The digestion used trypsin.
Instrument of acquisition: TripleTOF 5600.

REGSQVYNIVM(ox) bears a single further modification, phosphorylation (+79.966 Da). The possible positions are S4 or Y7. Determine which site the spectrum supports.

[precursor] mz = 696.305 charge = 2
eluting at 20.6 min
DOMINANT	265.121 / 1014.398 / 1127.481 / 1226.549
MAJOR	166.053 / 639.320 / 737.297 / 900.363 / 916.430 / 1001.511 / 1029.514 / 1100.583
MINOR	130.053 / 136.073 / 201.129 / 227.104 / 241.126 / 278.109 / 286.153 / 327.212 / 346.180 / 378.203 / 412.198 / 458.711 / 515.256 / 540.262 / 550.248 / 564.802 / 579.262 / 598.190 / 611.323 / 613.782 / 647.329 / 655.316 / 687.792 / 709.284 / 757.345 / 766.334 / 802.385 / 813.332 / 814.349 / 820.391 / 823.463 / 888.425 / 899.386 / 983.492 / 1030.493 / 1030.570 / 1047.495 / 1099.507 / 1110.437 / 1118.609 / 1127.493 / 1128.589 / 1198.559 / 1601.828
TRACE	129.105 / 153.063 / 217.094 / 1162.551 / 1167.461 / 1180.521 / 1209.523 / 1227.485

S4 accounts for y5 at 655.316 and b6 at 737.297, which Y7 cannot do. S4 is the site: REGS(ph)QVYNIVM(ox).

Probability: 99%
Interpreted peaks:
166.053 y1
265.121 y2
286.153 b2
378.203 y3
412.198 b4-H3PO4
458.711 b8-H3PO4^2+
515.256 b9-H3PO4^2+
540.262 b5-H3PO4
564.802 b10-H3PO4^2+
613.782 b10^2+
639.320 b6-H3PO4
647.329 precursor-H3PO4^2+
655.316 y5
687.792 precursor-NH3^2+
737.297 b6
802.385 b7-H3PO4
900.363 b7
916.430 b8-H3PO4
1014.398 b8
1029.514 b9-H3PO4
1127.493 b9
1128.589 b10-H3PO4
1198.559 a10
1209.523 b10-NH3
1226.549 b10